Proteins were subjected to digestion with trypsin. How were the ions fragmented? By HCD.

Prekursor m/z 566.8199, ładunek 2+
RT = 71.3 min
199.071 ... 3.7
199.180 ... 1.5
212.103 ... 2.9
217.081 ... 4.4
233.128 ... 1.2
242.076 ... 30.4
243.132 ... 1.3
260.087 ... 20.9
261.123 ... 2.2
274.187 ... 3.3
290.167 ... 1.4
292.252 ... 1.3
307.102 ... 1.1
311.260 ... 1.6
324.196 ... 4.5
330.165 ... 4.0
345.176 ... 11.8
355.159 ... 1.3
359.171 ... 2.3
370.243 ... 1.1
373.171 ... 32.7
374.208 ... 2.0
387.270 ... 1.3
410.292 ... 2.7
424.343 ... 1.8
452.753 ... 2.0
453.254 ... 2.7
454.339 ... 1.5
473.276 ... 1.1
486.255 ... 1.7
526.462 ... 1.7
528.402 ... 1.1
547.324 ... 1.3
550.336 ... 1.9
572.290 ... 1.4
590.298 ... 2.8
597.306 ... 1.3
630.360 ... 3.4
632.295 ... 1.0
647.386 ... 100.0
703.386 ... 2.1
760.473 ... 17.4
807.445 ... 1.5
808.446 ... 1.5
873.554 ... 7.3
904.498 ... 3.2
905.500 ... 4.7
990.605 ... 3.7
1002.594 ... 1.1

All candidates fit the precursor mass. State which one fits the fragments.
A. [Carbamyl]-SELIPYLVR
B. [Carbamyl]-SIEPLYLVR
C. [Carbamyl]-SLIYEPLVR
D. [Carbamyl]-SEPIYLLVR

Choice A ([Carbamyl]-SELIPYLVR). Matched b and y ions by option: 11 for A, 6 for B, 3 for C and 5 for D.

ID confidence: 99%
Explained peaks: 233.128 internal-PY-CO | 242.076 b2-H2O | 243.132 internal-EL | 260.087 b2 | 261.123 internal-PY | 274.187 y2 | 324.196 y5^2+ | 345.176 a3 | 355.159 b3-H2O | 370.243 y3-NH3 | 373.171 b3 | 374.208 internal-IPY | 387.270 y3 | 473.276 internal-PYLV | 486.255 b4 | 550.336 y4 | 630.360 y5-NH3 | 647.386 y5 | 760.473 y6 | 873.554 y7 | 1002.594 y8